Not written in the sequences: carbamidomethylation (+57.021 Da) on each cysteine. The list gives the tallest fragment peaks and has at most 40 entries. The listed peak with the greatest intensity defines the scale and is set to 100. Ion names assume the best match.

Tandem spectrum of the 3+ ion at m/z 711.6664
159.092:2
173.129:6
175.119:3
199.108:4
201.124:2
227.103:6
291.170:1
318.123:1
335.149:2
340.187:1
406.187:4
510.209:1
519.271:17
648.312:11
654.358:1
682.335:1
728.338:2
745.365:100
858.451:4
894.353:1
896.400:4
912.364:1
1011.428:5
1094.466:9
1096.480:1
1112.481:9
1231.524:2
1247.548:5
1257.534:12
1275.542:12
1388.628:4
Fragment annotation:
mz,ion
175.119,y1
335.149,y2
406.187,y3
519.271,y4
648.312,y5
745.365,y6
858.451,y7
201.124,b2
896.400,b7
1011.428,b8
1112.481,b9
1275.542,b10
1388.628,b11
318.123,y2-NH3
728.338,y6-NH3
1094.466,b9-H2O
1257.534,b10-H2O
173.129,a2
1247.548,a10
199.108,int(PE-CO)
227.103,int(PE)
340.187,int(IPE)
510.209,int(DWAH)
159.092,immonium W
Ranking:
- SIDWAHWDTYIPELACR [firm]
Modified residues: only the fixed ones; Mass error: -0.6 ppm; Matched intensity: 96%; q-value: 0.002; Protein match: Uncharacterized protein (NEMVEDRAFT_v1g243529, A7S8B2); Position in protein: 240-256; Species: Nematostella vectensis

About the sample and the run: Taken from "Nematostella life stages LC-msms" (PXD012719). In terms of species, the sample is from Nematostella vectensis. The proteins underwent trypsin digestion. The peptides were measured on Q Exactive. Note that fragments of known charge are reported as if singly charged.